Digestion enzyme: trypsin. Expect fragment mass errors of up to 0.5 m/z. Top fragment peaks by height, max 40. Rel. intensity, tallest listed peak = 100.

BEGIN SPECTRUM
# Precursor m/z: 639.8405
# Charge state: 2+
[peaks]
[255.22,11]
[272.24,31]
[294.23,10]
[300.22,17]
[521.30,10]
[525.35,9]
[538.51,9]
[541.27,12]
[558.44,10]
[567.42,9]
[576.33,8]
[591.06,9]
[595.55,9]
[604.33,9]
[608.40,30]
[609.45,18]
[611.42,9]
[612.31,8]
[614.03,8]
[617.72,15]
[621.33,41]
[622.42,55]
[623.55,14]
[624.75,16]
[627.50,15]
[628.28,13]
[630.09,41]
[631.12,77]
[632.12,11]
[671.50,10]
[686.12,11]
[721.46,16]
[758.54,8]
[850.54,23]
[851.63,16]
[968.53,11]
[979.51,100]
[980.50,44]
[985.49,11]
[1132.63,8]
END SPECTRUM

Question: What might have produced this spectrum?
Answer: WIEELSNIFK (prob. 0.99)

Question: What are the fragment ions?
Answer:
y_2 +FK 294.23
y_4 +NI 521.30
y_5 +S 608.40
y_6 +L 721.46
y_7 +E 850.54
y_8 +E 979.51
b_2 +WI 300.22
b_4 +EE 558.44
b_5 +L 671.50
b_6 +S 758.54
b_8 +NI 985.49
b_9 +F 1132.63
b_4-NH3 541.27
b_8-NH3 968.53
a_2 272.24
precursor-H2O++ 631.12
y_7 13C 851.63
y_8 13C 980.50

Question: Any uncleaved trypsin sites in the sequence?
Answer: Zero missed sites.

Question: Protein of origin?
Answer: RNA helicase (A0A8W8J150), residues 162 to 171 (not unique: other genes encoding it, 1).

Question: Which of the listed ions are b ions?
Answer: b2, b4, b5, b6, b8 and b9.